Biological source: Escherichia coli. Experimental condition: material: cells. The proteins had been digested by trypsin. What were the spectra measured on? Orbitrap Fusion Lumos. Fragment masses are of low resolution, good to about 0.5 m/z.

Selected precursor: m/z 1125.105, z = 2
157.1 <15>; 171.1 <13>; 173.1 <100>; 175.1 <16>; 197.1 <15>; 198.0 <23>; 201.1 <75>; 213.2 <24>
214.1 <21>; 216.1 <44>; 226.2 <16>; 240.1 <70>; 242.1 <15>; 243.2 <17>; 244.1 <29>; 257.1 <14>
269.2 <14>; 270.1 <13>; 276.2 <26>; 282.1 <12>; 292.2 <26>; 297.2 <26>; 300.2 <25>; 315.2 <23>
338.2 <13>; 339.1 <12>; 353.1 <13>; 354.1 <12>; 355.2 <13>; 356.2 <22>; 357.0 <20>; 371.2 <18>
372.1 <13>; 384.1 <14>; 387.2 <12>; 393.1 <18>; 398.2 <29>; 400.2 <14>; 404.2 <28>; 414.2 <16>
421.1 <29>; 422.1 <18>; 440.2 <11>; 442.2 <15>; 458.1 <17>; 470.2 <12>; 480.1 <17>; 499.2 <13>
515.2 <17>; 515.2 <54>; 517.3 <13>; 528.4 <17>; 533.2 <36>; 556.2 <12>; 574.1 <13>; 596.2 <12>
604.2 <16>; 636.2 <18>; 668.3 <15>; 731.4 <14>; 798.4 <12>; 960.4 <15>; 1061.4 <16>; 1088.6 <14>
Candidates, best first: {"SLVNTYQEILKNELAEKEK": "99%"}
Formula: C99H165N25O34
Calculated monoisotopic mass: 2248.1951 Da
Explained intensity: 31%
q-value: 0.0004
Species: Escherichia coli
Order not fixed by the main ion series: S1-L2, Y6-L10, N12-L14, E18-K19
Fragment matches:
ion	m/z
a2	173.1
b2	201.1
y2	276.2
b3-18	282.1
b3	300.2
y3	404.2
b4	414.2
b5	515.2
y4	533.2
y5	604.2
y8	960.4
y9	1088.6